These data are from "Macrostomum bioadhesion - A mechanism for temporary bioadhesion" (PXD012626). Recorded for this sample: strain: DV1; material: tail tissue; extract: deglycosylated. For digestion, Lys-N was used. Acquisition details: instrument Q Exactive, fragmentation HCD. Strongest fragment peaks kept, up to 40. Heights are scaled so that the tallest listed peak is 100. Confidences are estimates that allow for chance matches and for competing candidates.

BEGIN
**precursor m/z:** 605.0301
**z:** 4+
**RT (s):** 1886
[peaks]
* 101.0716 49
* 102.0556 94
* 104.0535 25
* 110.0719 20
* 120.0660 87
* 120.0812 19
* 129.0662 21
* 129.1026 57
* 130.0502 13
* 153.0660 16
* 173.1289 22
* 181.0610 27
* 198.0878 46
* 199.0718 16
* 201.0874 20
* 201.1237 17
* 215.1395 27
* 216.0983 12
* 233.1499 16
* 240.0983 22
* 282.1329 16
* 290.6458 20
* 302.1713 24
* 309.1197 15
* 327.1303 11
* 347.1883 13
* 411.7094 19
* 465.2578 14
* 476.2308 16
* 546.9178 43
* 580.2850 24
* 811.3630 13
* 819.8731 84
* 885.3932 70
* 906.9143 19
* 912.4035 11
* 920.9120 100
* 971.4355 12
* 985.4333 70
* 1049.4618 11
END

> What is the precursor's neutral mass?
Using (m/z − 1.00728) × 4, the mass is 2416.091 Da.

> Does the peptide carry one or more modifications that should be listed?
No modifications to list.

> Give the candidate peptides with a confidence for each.
KAQHDLEESEERADMAEQSLT
Certainty: high
Runners-up: none

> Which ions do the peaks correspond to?
101.0716 immonium Q, 102.0556 y_1-H2O, 104.0535 immonium M, 110.0719 immonium H, 120.0660 y_1, 173.1289 int SL-CO, 198.0878 int QS-H2O, 201.0874 int AE, 201.1237 int SL, 215.1395 y_2-H2O, 216.0983 int QS, 233.1499 y_2, 282.1329 b_5-NH3++, 290.6458 b_5++, 302.1713 y_3-H2O, 347.1883 b_6++, 411.7094 b_7++, 465.2578 b_4, 476.2308 b_8++, 546.9178 b_14+++, 580.2850 b_5, 811.3630 b_14-NH3++, 819.8731 b_14++, 885.3932 b_15++, 912.4035 b_16-NH3++, 920.9120 b_16++, 985.4333 b_17++, 1049.4618 b_18++

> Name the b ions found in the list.
b4, b5, b6, b7, b8, b14, b15, b16, b17 and b18.

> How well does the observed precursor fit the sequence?
Calculated m/z: 605.0276; error: +4.2 ppm.